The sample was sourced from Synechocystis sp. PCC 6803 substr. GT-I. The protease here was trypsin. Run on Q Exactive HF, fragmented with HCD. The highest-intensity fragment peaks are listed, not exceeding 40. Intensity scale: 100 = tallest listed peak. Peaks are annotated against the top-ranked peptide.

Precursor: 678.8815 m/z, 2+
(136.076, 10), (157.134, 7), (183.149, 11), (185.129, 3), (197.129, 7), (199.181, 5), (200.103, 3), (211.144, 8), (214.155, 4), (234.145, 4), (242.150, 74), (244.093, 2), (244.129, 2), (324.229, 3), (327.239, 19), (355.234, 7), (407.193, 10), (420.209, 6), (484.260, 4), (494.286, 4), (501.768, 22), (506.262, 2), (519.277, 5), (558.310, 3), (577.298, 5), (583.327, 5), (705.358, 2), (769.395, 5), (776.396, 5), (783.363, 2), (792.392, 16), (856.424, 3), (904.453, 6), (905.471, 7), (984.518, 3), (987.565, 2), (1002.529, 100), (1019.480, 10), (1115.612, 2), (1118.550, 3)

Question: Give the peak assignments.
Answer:
234.15 → y2
420.21 → y4
519.28 → y5
792.39 → y7
905.47 → y8
1002.53 → y9
501.77 → y9^2
1115.61 → y10
558.31 → y10^2
242.15 → b3
355.23 → b4
984.52 → y9-H2O
214.16 → a3
327.24 → a4
183.15 → int. IP-CO
211.14 → int. IP
324.23 → int. LIP
484.26 → int. PILC[Carbamidomethyl]
583.33 → int. PILC[Carbamidomethyl]V

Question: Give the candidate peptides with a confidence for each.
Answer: AGLIPILC[Carbamidomethyl]VGESK (0.99)